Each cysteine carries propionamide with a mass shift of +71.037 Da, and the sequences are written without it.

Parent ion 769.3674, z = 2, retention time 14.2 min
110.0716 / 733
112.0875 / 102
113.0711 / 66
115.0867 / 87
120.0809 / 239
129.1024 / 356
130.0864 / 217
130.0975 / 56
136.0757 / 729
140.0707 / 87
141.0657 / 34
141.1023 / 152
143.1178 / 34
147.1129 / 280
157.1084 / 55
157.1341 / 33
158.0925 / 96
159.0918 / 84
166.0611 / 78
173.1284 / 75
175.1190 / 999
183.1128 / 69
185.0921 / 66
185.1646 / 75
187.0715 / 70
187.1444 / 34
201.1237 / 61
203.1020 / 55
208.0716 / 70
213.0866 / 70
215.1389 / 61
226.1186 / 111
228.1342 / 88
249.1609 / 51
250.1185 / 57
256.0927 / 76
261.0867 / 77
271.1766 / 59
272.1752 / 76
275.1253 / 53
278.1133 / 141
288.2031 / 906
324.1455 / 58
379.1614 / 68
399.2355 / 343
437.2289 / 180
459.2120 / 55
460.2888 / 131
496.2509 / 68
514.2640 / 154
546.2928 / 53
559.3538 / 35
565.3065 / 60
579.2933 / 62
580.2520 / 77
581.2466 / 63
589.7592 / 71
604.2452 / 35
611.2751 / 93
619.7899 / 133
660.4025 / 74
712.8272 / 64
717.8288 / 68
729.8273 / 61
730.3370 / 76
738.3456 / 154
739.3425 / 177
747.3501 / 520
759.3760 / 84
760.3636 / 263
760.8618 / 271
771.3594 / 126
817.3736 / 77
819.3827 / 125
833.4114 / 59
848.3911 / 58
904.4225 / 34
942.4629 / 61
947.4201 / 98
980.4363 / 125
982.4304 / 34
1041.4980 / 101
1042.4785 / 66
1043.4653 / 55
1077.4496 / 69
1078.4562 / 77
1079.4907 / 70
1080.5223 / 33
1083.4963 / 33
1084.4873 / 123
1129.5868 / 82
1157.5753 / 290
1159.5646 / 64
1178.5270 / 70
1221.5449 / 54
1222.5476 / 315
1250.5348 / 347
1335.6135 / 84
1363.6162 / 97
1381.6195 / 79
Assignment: RENPGM(ox)FSWEIR
Estimated probability: 0.90
Modified residues: oxidation on M6; Chemical formula: C67H100N20O20S; Monoisotopic mass: 1536.7143 Da; Backbone bonds with an ion: 4 of 11; Stretches of unproven order: E2-P4, G5-E10
Peak identities: y1 = 175.1190 | y2 = 288.2031 | y8 = 1041.4980 | y11 = 1381.6195 | b10 = 1250.5348 | b11 = 1363.6162 | y1-H2O = 157.1084 | y1-NH3 = 158.0925 | y2-NH3 = 271.1766 | y3-H2O = 399.2355 | a11 = 1335.6135 | parent-H2O 2+ = 760.3636 | parent-NH3 2+ = 760.8618 | immonium R-NH3 = 112.0875 | immonium F = 120.0809 | immonium W = 159.0918

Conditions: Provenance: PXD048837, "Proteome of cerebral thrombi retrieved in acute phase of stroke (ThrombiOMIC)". The biological source of the sample is Homo sapiens. The sample: material: cerebral thrombus; clinical group: acute ischemic stroke with large vessel occlusion; treatment: mechanical thrombectomy; extract: gel portion 130-40 kDa, in-gel tryptic digest. Digestion enzyme: trypsin. Precursors were fragmented using HCD; instrument: Q Exactive.